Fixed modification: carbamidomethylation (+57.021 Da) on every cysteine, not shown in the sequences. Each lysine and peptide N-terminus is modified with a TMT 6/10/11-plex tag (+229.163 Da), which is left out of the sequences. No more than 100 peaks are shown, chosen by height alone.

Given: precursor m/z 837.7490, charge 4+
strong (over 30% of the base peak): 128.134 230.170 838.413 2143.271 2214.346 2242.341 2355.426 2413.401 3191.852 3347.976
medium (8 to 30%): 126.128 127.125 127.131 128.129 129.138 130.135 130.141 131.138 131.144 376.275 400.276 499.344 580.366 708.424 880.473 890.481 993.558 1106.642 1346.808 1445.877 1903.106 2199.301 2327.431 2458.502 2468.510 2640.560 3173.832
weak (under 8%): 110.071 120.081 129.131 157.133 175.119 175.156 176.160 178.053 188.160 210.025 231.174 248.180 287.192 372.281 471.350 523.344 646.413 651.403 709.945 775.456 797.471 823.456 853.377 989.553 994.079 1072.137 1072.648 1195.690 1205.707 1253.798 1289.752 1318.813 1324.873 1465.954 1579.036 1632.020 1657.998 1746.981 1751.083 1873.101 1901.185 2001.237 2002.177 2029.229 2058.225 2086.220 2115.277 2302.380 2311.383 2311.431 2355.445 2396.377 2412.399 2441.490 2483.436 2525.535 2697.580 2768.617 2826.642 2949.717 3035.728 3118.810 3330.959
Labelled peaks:
y1	376.275
y2	523.344
y3	580.366
y4	651.403
y5	708.424
y6	823.456
y7	880.473
y8	993.558
y9	1106.642
y10	1205.707
y14	1903.106
y15	2002.177
y17	2458.502
b1	287.192
b2	400.276
b3	499.344
b4	646.413
b5	775.456
b6	890.481
b7	989.553
b8	1346.808
b9	1445.877
b12	2029.229
b13	2143.271
b13(2+)	1072.137
b14	2242.341
b15	2355.426
b16	2468.510
b17	2525.535
b18	2640.560
b19	2697.580
b20	2768.617
y17-NH3	2441.490
a2	372.281
a3	471.350
a8	1318.813
a12	2001.237
a13	2115.277
a14	2214.346
a15	2327.431
prec	3347.976
internal-PKENV	797.471
imm. F	120.081
cleaved tag	230.170
tag reporter	126.128
tag reporter	127.125
tag reporter	127.131
tag reporter	128.129
tag reporter	128.134
tag reporter	129.131
tag reporter	129.138
tag reporter	130.135
tag reporter	130.141
tag reporter	131.138
tag reporter	131.144
cleaved tag+i	231.174
b13(2+)+i	1072.648
Proposed peptide: GIVFEDVKVPKENVLIGDGAGFK (confident, 99%)
Modifications: only the fixed ones; Theoretical neutral mass: 3346.9676 Da; Precursor mass error: -0.2 ppm; Explained intensity: 76%; Cleavages seen: 20 of 22; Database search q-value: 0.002; Protein: Medium-chain specific acyl-CoA dehydrogenase, mitochondrial (ACADM, P11310); Residues: 249-271; Measured neutral mass: 3346.967 Da

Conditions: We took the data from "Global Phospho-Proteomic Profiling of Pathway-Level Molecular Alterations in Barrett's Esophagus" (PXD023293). Sample organism: Homo sapiens. The sample: material: esophageal biopsy; multiplexed: Barrett's esophagus, paired adjacent normal and non-Barrett's control biopsies. The enzyme used for digestion was trypsin. Mass spectrometer: Q Exactive HF-X. Fragment m/z values are singly charged equivalents where a charge could be assigned, and as recorded otherwise.